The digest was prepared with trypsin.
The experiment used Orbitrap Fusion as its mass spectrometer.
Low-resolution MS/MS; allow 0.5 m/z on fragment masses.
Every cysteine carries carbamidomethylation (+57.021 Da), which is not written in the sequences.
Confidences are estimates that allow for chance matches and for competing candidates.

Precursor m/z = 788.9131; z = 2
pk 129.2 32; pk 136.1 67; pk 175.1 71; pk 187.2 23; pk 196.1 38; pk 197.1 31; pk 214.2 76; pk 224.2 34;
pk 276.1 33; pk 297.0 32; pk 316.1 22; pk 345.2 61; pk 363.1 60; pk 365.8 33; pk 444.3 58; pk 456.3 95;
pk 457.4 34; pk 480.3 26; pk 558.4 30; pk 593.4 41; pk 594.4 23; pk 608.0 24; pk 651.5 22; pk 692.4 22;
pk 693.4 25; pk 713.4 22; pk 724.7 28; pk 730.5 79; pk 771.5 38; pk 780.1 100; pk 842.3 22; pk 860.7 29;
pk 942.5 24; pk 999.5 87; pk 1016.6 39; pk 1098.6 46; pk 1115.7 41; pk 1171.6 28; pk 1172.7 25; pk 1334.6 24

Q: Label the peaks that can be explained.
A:
- 175.1: y1
- 730.5: y7
- 480.3: y10(2+)
- 1016.6: y11
- 1115.7: y12
- 558.4: y12(2+)
- 608.0: y13(2+)
- 651.5: y14(2+)
- 129.2: b2
- 276.1: b3
- 363.1: b4
- 713.4: y7-17
- 942.5: y10-17
- 345.2: b4-18
- 444.3: b5-18
- 780.1: parent-18(2+)

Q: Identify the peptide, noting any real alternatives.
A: {"GAFSVVGGGDSAAAVRR": "confident, 99%"}

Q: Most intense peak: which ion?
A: That peak, m/z 780.1, is parent-18(2+): the whole peptide after loss of water.

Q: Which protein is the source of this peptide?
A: Phosphoglycerate kinase (pgk, A0QWW3), residues 357 to 373.

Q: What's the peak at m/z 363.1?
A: m/z 363.1, ion b4, the first 4 residues (GAFS), charge 1+.

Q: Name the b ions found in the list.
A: b2, b3 and b4.